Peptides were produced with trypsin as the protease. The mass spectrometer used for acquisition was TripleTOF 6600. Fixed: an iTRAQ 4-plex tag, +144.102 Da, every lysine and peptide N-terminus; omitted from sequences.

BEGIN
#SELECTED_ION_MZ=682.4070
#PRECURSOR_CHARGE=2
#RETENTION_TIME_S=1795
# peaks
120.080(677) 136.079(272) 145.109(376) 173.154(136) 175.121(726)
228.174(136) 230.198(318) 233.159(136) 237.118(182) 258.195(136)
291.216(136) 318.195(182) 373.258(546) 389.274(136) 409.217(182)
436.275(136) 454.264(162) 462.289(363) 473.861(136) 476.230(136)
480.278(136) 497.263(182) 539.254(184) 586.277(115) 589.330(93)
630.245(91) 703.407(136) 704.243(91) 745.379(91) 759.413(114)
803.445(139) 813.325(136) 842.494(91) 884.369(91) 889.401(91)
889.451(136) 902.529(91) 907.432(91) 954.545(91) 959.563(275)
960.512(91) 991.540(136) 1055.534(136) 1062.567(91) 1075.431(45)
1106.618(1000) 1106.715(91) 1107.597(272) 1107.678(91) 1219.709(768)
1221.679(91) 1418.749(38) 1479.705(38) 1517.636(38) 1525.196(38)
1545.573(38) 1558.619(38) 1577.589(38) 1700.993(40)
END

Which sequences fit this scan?
1. LFGVTTLDVVR, probability 99%

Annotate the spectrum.
immonium F (120.080), intact tag (145.109), y1 (175.121), a1 (230.198), b1 (258.195), y3 (373.258), b3 (462.289), y9^2+ (480.278), y7 (803.445), y8 (902.529), y9 (959.563), b8 (991.540), y10 (1106.618)

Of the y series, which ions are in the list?
y1, y3, y7, y8, y9 and y10.

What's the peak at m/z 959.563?
m/z 959.563 represents y9, namely the last 9 residues (GVTTLDVVR), charge 1+.

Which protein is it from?
malate dehydrogenase (COLO4_17607, A0A1R3JCA1), residues 588 to 598; it is shared, with other genes numbering 1.

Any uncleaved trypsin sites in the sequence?
Missed cleavages: none.